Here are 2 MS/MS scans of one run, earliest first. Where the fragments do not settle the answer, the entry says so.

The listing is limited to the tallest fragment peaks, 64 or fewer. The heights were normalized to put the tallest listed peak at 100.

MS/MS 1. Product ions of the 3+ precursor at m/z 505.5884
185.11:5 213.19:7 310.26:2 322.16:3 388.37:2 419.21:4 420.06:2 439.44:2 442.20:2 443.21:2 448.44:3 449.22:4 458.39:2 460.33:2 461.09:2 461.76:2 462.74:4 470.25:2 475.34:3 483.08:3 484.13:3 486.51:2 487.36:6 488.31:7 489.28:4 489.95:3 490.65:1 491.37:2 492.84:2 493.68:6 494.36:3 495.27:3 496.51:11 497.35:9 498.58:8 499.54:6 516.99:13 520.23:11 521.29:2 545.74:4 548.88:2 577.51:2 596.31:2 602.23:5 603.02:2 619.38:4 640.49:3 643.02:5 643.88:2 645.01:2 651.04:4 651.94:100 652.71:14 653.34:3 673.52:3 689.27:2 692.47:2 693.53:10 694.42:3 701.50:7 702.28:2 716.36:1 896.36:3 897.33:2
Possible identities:
* IVSSKDYCVTANSK	80%
Measured neutral mass: 1513.743 Da
Interpreted peaks:
ion	m/z
b(2)	213.19
y(4)	419.21
y(5)	520.23
y(5) isotope	521.29
b(10)++	548.88
y(6)	619.38
y(12)++	651.94
y(13)++	701.50
b(8)	896.36
b(8) isotope	897.33

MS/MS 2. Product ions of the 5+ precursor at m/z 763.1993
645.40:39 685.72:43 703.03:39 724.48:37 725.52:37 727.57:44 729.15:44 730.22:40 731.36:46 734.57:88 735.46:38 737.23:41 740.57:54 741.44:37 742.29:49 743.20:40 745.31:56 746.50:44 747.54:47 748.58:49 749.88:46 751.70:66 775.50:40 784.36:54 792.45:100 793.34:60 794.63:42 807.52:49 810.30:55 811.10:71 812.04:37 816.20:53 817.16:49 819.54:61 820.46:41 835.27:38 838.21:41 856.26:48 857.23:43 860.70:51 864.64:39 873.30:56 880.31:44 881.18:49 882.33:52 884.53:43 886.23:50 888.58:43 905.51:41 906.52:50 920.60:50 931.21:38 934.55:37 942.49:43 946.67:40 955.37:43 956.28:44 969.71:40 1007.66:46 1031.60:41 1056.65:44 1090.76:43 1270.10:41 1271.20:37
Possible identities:
* MLVVLLQANRDPDTAIDDAQVELDAQALFQAGELK as its M+1 isotope	60%
Measured neutral mass: 3810.960 Da (M+1 peak)
Interpreted peaks:
ion	m/z
y(6)	645.40
y(7)	792.45
y(7) isotope	793.34
y(8)	905.51
b(20)++	1090.76

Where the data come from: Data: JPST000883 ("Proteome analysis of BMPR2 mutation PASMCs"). The sample is from Mus musculus. Conditions of this sample: material: pulmonary artery smooth muscle cells; treatment: hypoxia. The proteins had been digested by trypsin. The instrument was Orbitrap Fusion ETD. Fragment tolerance: 0.5 m/z.